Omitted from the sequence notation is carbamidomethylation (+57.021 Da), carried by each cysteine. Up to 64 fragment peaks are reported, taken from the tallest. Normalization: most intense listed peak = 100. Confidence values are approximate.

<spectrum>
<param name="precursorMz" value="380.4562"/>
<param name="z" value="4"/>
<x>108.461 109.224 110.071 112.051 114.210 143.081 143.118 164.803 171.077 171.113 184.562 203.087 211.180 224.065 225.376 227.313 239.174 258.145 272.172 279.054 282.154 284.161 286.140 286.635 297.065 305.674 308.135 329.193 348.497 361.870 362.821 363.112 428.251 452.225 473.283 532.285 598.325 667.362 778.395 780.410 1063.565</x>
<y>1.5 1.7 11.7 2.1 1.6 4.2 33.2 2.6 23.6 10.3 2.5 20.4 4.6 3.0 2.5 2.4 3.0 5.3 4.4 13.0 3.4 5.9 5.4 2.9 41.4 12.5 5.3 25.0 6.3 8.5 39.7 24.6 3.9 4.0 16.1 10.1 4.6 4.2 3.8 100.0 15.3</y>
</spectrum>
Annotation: nothing assigned
Candidates, best first: unknown
Neutral mass: 1517.796 Da

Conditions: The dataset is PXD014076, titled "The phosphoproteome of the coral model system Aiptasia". In terms of species, the sample is from Exaiptasia diaphana. Sample conditions: material: whole anemones; extract: TiO2 phosphopeptide enrichment after high pH fractionation. Proteins were digested with trypsin. Processing: isotope clusters collapsed and converted to charge 1; other peaks left as measured.